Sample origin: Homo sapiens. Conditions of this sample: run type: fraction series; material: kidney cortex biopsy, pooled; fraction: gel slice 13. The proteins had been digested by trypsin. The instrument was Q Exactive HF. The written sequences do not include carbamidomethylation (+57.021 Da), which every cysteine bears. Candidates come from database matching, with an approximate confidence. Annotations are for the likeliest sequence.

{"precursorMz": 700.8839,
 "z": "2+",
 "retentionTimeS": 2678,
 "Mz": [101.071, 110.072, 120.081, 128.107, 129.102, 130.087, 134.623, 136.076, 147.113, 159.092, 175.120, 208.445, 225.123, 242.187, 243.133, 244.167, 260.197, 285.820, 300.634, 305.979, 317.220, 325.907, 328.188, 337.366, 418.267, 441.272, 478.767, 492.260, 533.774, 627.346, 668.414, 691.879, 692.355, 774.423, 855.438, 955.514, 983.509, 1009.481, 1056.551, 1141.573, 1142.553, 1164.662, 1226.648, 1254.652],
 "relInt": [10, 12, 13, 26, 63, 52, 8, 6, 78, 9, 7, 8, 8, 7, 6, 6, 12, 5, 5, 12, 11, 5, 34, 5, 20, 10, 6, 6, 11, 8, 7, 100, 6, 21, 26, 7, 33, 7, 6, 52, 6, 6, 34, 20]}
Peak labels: y1 147.113 | y2 260.197 | y3 317.220 | y4 418.267 | y7 774.423 | b2 243.133 | b5 627.346 | b7 855.438 | b8 983.509 | b8^2+ 492.260 | b10 1141.573 | b11 1254.652 | y1-H2O 129.102 | y1-NH3 130.087 | y2-H2O 242.187 | b2-H2O 225.123 | b9-H2O^2+ 533.774 | a1 128.107 | precursor-H2O^2+ 691.879 | imm(Q) 101.071
What it could be:
#1 (ac)-ISVREPMQTGIK (probable, 85%)
Modifications: acetylation on the N-terminus
Calculated monoisotopic mass: 1399.7493 Da
Cleavages seen: 7 of 11
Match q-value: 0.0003
Protein match: ATP synthase F(1) complex subunit alpha, mitochondrial (ATP5F1A, P25705)
Taxon: Homo sapiens
Residues the ladder does not order: I1-S2, V3-E5, P6-M7